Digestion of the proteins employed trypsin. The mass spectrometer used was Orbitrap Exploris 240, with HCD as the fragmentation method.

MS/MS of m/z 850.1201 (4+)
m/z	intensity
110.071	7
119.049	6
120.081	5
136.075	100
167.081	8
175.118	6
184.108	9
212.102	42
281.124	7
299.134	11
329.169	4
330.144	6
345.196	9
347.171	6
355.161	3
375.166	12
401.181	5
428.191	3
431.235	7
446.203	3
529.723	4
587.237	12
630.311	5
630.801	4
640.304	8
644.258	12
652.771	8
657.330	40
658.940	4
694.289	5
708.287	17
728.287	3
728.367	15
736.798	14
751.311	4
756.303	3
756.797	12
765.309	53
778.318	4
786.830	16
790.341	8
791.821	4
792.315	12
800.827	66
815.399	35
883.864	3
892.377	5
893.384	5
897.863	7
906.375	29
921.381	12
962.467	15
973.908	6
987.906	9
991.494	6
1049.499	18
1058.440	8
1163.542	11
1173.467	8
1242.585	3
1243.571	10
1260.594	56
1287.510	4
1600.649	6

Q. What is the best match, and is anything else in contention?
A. {"(tmt)-DGPMC(cam)MHDNQGGAPNYYPNSFSAPEQQR": 0.99}

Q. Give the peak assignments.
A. immonium H 110.071 | immonium F 120.081 | immonium Y 136.075 | y(1) 175.118 | internal PN-28 184.108 | internal PN 212.102 | internal PNS-18 281.124 | internal PNS 299.134 | y(5)^2 329.169 | b(1) 345.196 | internal PEQ 355.161 | internal PNY 375.166 | y(3) 431.235 | internal APNY 446.203 | b(7)^2 529.723 | b(8)^2 587.237 | b(4) 630.311 | y(11)^2 630.801 | y(5)-17 640.304 | b(9)^2 644.258 | y(5) 657.330 | b(10)^2 708.287 | b(11)-17^2 728.287 | y(6) 728.367 | b(11)^2 736.798 | b(12)-18^2 756.303 | b(12)-17^2 756.797 | b(12)^2 765.309 | b(5) 790.341 | b(13)-18^2 791.821 | b(13)-17^2 792.315 | b(13)^2 800.827 | y(7) 815.399 | a(6) 893.384 | b(15)-17^2 897.863 | b(15)^2 906.375 | b(6) 921.381 | y(8) 962.467 | b(16)^2 987.906 | y(9) 1049.499 | b(7) 1058.440 | y(10) 1163.542 | b(8) 1173.467 | y(11)-18 1242.585 | y(11)-17 1243.571 | y(11) 1260.594 | b(9) 1287.510 | b(13) 1600.649

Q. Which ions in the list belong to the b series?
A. b1, b4, b5, b6, b7, b8, b9, b10, b11, b12, b13, b15 and b16.

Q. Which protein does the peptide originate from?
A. Catalase (Cat, P24270), residues 389 to 416.